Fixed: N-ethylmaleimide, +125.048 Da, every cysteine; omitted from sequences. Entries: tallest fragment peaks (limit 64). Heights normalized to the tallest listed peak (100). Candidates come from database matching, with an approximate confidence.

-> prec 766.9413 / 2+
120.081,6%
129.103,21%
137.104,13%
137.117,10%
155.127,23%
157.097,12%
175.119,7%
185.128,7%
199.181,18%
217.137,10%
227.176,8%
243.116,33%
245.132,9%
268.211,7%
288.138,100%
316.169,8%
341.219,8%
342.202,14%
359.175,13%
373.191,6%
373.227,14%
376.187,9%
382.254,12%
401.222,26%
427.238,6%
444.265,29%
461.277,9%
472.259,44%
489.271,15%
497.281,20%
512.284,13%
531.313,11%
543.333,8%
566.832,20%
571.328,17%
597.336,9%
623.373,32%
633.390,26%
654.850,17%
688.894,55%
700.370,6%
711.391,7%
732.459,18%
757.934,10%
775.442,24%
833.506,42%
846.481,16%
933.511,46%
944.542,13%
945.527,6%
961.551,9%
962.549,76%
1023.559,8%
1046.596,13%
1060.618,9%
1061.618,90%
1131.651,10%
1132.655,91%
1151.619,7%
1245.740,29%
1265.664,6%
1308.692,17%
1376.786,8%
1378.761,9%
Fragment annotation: 288.138 [b3] | 1132.655 [y10] | 1061.618 [y9] | 962.549 [y8] | 688.894 [y12 2+] | 472.259 [b5] | 833.506 [y7] | 623.373 [y11 2+] | 1245.740 [y11] | 444.265 [a5] | 401.222 [b4] | 633.390 [y5] | 155.127 [y1] | 129.103 [a2] | 497.281 [y4] | 566.832 [y10 2+] | 732.459 [y6] | 571.328 [b6] | 373.227 [a4] | 944.542 [y8-H2O] | 157.097 [b2] | 382.254 [y3] | 531.313 [y9 2+] | 137.117 [y1-H2O] | 217.137 [int(ML-CO)] | 757.934 [p-H2O 2+] | 1378.761 [b13] | 245.132 [int(ML)] | 1376.786 [y12] | 543.333 [a6] | 316.169 [int(MLA)] | 1151.619 [b11] | 185.128 [int(LA)] | 268.211 [y2] | 1265.664 [b12] | 945.527 [y8-NH3] | 700.370 [b7]
Peptide call: GVMLAVETVK[Label:13C(6)15N(2)]DNLK[Label:13C(6)15N(2)], 99%
Mods: a heavy SILAC label on K10 and a heavy SILAC label on K14; Molecular formula: C54[13C]12H117N13[15N]4O21S; Calculated monoisotopic mass: 1531.8615 Da; Explained intensity: 72%; Cleavages seen: 12 of 13; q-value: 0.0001; From protein: Heat shock protein 60A (Hsp60A, O02649); Protein positions: 139-152; Protein's organism: Drosophila melanogaster; Order taken from the database: G1-V2

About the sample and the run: The specimen is from Drosophila melanogaster. Recorded for this sample: strain: S2R+; material: cells; silac mix: Hakai knockdown (heavy) vs lacZ control knockdown (light), forward. Enzyme used for proteolysis: trypsin. Data were collected with HCD fragmentation on Q Exactive Plus.